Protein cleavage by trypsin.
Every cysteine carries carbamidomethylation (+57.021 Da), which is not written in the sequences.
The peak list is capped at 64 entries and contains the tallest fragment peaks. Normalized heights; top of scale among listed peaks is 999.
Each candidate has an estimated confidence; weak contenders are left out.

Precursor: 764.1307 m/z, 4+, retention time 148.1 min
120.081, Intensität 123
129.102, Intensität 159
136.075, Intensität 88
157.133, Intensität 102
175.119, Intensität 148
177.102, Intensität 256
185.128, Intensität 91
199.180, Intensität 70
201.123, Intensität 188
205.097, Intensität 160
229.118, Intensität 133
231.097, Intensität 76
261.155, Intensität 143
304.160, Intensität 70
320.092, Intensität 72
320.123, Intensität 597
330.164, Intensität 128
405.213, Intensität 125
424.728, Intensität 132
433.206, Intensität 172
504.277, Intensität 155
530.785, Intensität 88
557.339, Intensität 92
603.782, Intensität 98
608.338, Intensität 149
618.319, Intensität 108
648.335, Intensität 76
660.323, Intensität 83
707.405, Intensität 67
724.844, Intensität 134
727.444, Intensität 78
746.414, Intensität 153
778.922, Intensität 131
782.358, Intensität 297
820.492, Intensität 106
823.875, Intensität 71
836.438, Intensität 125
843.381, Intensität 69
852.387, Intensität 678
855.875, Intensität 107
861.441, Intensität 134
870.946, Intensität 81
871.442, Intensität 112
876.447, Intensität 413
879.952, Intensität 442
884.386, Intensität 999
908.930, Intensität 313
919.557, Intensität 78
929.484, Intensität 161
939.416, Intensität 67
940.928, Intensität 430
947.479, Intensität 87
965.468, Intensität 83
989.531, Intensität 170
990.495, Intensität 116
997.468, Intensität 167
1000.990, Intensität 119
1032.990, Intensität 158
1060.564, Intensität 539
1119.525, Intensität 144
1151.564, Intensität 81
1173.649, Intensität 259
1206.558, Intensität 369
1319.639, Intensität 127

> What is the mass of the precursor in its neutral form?
Take the m/z, subtract 1.00728, multiply what remains by 4, and you get 3052.494 Da.

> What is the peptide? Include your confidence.
YKDLQDIIAILGM[Oxidation]DELSEEDKNTVER
Reliability: 99%

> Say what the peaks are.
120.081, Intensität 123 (?)
129.102, Intensität 159 (?)
136.075, Intensität 88 (imm(Y))
157.133, Intensität 102 (IA-CO internal)
175.119, Intensität 148 (y1)
177.102, Intensität 256 (?)
185.128, Intensität 91 (IA internal)
199.180, Intensität 70 (?)
201.123, Intensität 188 (LS internal)
205.097, Intensität 160 (?)
229.118, Intensität 133 (DL internal)
231.097, Intensität 76 (?)
261.155, Intensität 143 (?)
304.160, Intensität 70 (y2)
320.092, Intensität 72 (GM[Oxidation]D internal)
320.123, Intensität 597 (?)
330.164, Intensität 128 (ELS internal)
405.213, Intensität 125 (?)
424.728, Intensität 132 (?)
433.206, Intensität 172 (?)
504.277, Intensität 155 (y4)
530.785, Intensität 88 (b9^2)
557.339, Intensität 92 (?)
603.782, Intensität 98 (y10^2)
608.338, Intensität 149 (?)
618.319, Intensität 108 (y5)
648.335, Intensität 76 (b5)
660.323, Intensität 83 (y11^2)
707.405, Intensität 67 (?)
724.844, Intensität 134 (y12^2)
727.444, Intensität 78 (?)
746.414, Intensität 153 (y6)
778.922, Intensität 131 (?)
782.358, Intensität 297 (y13^2)
820.492, Intensität 106 (?)
823.875, Intensität 71 (y14-CH4SO^2)
836.438, Intensität 125 (?)
843.381, Intensität 69 (?)
852.387, Intensität 678 (y15-CH4SO^2)
855.875, Intensität 107 (y14^2)
861.441, Intensität 134 (y7)
870.946, Intensität 81 (?)
871.442, Intensität 112 (?)
876.447, Intensität 413 (b7)
879.952, Intensität 442 (?)
884.386, Intensität 999 (y15^2)
908.930, Intensität 313 (y16-CH4SO^2)
919.557, Intensität 78 (?)
929.484, Intensität 161 (?)
939.416, Intensität 67 (?)
940.928, Intensität 430 (y16^2)
947.479, Intensität 87 (?)
965.468, Intensität 83 (y17-CH4SO^2)
989.531, Intensität 170 (b8)
990.495, Intensität 116 (?)
997.468, Intensität 167 (y17^2)
1000.990, Intensität 119 (y18-CH4SO^2)
1032.990, Intensität 158 (y18^2)
1060.564, Intensität 539 (b9)
1119.525, Intensität 144 (y9)
1151.564, Intensität 81 (?)
1173.649, Intensität 259 (b10)
1206.558, Intensität 369 (y10)
1319.639, Intensität 127 (y11)

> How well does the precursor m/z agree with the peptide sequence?
That is an error of +0.9 ppm, since the calculated m/z is 764.1300.

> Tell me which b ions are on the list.
b5, b7, b8, b9 and b10.